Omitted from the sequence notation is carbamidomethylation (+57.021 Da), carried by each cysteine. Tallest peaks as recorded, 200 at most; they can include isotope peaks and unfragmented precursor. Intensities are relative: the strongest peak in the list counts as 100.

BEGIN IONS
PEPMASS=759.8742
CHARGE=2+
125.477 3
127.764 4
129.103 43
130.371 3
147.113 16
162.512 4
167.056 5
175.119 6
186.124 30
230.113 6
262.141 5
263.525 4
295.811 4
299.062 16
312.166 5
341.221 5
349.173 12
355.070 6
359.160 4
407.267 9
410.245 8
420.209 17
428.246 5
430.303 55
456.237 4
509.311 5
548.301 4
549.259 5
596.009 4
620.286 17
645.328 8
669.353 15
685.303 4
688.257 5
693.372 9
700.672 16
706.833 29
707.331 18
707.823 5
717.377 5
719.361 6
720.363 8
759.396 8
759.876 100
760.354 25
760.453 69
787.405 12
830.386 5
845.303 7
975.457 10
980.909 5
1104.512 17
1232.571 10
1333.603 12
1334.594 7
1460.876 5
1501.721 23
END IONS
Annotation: 129.10 -> y(1)-H2O, 147.11 -> y(1), 186.12 -> b(2), 262.14 -> y(2), 349.17 -> y(3), 420.21 -> y(4), 549.26 -> y(5), 620.29 -> y(6), 719.36 -> y(7), 759.88 -> prec^2, 830.39 -> y(8)-NH3, 975.46 -> y(9), 1104.51 -> y(10), 1232.57 -> y(11), 1333.60 -> y(12)
Peptide call: GKTQEQQVAEASDK
Confidence in the match: almost certain
Not ruled out: -
Modifications: none
Elemental formula: C61H103N19O26
Mass error: +1.1 ppm
Explained intensity: 40%
Bonds covered: 11 of 13
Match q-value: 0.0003
Order taken from the database: G1-K2

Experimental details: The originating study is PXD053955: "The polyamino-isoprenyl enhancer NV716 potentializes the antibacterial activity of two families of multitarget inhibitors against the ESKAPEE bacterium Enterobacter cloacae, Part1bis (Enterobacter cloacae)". organism=Enterobacter cloacae. Experimental condition: strain: ATCC 23355; material: cell lysate; extract: streptavidin enrichment of click-labelled proteins. The protease here was trypsin. Data acquired on Q Exactive Plus. Processing: isotope clusters collapsed and converted to charge 1; other peaks left as measured.